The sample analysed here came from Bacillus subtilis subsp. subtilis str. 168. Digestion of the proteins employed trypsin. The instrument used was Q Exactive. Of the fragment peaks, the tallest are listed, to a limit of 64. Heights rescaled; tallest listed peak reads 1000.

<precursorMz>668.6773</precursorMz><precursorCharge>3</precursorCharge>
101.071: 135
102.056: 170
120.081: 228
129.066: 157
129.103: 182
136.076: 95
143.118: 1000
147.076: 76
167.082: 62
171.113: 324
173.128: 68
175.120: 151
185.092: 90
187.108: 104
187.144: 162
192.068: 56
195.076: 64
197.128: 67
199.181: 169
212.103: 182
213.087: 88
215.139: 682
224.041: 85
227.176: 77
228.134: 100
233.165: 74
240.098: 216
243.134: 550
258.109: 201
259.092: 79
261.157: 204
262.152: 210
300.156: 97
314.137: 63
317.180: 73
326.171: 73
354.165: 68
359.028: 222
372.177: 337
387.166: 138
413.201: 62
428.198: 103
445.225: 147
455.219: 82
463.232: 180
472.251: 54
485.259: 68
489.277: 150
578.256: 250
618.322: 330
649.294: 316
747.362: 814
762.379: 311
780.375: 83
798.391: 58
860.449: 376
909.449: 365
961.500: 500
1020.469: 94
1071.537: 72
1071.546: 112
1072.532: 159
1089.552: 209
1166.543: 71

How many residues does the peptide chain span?
17 residues in total.

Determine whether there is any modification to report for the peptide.
No modification to report.

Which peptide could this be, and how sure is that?
- IEEIETTVQTIEENISR (confidence 0.99)

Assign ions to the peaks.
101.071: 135 [Imm-Q]
102.056: 170 [Imm-E]
120.081: 228 [none]
129.066: 157 [none]
129.103: 182 [none]
136.076: 95 [none]
143.118: 1000 [none]
147.076: 76 [none]
167.082: 62 [none]
171.113: 324 [none]
173.128: 68 [none]
175.120: 151 [y1+]
185.092: 90 [none]
187.108: 104 [none]
187.144: 162 [none]
192.068: 56 [none]
195.076: 64 [none]
197.128: 67 [none]
199.181: 169 [none]
212.103: 182 [none]
213.087: 88 [none]
215.139: 682 [a2+]
224.041: 85 [none]
227.176: 77 [none]
228.134: 100 [none]
233.165: 74 [none]
240.098: 216 [none]
243.134: 550 [b2+]
258.109: 201 [none]
259.092: 79 [none]
261.157: 204 [none]
262.152: 210 [y2+]
300.156: 97 [none]
314.137: 63 [none]
317.180: 73 [none]
326.171: 73 [none]
354.165: 68 [b3-H2O+]
359.028: 222 [none]
372.177: 337 [b3+]
387.166: 138 [none]
413.201: 62 [none]
428.198: 103 [none]
445.225: 147 [none]
455.219: 82 [none]
463.232: 180 [none]
472.251: 54 [y4-NH3+]
485.259: 68 [b4+]
489.277: 150 [y4+]
578.256: 250 [none]
618.322: 330 [y5+]
649.294: 316 [none]
747.362: 814 [y6+]
762.379: 311 [none]
780.375: 83 [none]
798.391: 58 [b7-H2O+]
860.449: 376 [y7+]
909.449: 365 [none]
961.500: 500 [y8+]
1020.469: 94 [none]
1071.537: 72 [none]
1071.546: 112 [y9-H2O+]
1072.532: 159 [y9-NH3+]
1089.552: 209 [y9+]
1166.543: 71 [none]

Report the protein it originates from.
Putative ATP-binding protein YdiF (ydiF, O05519), residues 580 to 596.

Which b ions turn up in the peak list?
b2, b3 and b4.

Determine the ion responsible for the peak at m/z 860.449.
m/z 860.449 is labelled y7+, which refers to the last 7 residues (IEENISR), charge 1+.